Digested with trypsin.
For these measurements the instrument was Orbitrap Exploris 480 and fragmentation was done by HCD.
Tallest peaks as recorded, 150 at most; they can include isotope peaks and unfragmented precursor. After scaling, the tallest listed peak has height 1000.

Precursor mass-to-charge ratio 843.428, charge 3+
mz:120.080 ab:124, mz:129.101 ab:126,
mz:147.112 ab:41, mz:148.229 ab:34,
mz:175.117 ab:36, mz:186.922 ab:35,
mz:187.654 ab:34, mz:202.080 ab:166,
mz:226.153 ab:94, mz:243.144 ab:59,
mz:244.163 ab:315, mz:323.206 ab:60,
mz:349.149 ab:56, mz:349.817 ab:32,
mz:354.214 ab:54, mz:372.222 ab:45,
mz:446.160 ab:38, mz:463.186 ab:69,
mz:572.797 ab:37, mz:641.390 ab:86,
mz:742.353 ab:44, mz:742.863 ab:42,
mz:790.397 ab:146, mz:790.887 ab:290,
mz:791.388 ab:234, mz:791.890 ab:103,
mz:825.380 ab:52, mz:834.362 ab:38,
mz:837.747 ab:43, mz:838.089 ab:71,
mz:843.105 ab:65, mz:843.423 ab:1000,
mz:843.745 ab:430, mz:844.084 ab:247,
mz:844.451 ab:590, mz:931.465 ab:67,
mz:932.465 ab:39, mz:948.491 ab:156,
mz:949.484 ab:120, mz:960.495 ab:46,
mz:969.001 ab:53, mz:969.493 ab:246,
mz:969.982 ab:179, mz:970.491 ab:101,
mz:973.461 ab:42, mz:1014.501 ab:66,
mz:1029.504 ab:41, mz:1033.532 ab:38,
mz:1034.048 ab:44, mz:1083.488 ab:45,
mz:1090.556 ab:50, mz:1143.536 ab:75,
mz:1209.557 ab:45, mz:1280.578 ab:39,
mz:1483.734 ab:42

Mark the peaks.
{"120.080": "imm(F)", "129.101": "y1-H2O+", "147.112": "y1+", "202.080": "b2+", "226.153": "y2-H2O+", "243.144": "int(NK)", "244.163": "y2+", "323.206": "int(PPK)", "349.149": "b3+", "354.214": "y3-H2O+", "372.222": "y3+", "446.160": "b4-NH3+", "463.186": "b4+", "641.390": "y6+", "742.353": "y13++", "790.887": "y14++", "791.388": "y14++ 13C", "791.890": "y14++ 13C2", "837.747": "parent-NH3+++", "838.089": "parent-NH3+++ 13C", "843.423": "parent+++", "931.465": "b8-NH3+", "932.465": "b8-NH3+ 13C", "948.491": "b8+", "960.495": "y17-H2O++", "969.493": "y17++", "1014.501": "y9+", "1029.504": "b18++", "1033.532": "y18++", "1090.556": "y19++", "1483.734": "y13+"}

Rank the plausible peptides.
SNFNKPLFPPKEDEEN(+0.98)GLVQPK, probability 0.95

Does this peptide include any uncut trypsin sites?
The chain stayed uncut after K11, which makes 1.

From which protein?
Protein Jade-3 (JADE3, Q92613), residues 440 to 461.

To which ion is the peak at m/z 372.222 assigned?
The peak at m/z 372.222 is assigned to y3+, which represents the last 3 residues (QPK), charge 1+.